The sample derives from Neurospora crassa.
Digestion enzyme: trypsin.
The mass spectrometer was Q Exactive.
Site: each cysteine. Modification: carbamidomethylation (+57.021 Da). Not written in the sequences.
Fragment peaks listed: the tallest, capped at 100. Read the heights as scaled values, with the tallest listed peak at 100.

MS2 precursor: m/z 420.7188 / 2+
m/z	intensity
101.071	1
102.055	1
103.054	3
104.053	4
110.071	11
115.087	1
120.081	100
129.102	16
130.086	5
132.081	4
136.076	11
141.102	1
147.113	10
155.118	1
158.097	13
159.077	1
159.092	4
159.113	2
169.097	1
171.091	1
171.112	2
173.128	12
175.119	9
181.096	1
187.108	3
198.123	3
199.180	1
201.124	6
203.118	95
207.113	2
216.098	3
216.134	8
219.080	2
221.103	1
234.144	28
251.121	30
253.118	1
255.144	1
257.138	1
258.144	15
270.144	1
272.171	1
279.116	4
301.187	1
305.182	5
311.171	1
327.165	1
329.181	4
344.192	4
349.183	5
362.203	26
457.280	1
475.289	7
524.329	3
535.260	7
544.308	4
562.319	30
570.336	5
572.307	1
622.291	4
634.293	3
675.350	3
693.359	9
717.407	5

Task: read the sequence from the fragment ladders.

Precursor (2+) at m/z 420.7188: neutral mass 839.423 Da.

Reading the y ions from the C-terminus, with water plus a proton (19.018) as the start:
y1 147.113: +128.095 = K
y2 234.144: +87.031 = S
y3 305.182: +71.038 = A
y4 362.203: +57.021 = G
y5 475.289: +113.086 = L/I
y6 562.319: +87.030 = S
y7 693.359: +131.040 = M
Whole peptide (MH+) minus the last y ion: 147.07 = F

The matching peptide is FMSIGASK; 839.421 Da is its calculated mass. The ladders do not distinguish L from I.

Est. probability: 99%
Fragment ions:
| m/z | ion |
|---|---|
| 104.053 | imm. M |
| 120.081 | imm. F |
| 129.102 | y1-H2O |
| 130.086 | y1-NH3 |
| 147.113 | y1 |
| 159.077 | internal AS |
| 171.112 | internal IG |
| 173.128 | internal SI-CO |
| 201.124 | internal SI |
| 216.098 | internal GAS |
| 216.134 | y2-H2O |
| 219.080 | internal MS |
| 234.144 | y2 |
| 251.121 | a2 |
| 258.144 | internal SIG |
| 279.116 | b2 |
| 305.182 | y3 |
| 329.181 | internal SIGA |
| 344.192 | y4-H2O |
| 362.203 | y4 |
| 457.280 | y5-H2O |
| 475.289 | y5 |
| 544.308 | y6-H2O |
| 562.319 | y6 |
| 675.350 | y7-H2O |
| 693.359 | y7 |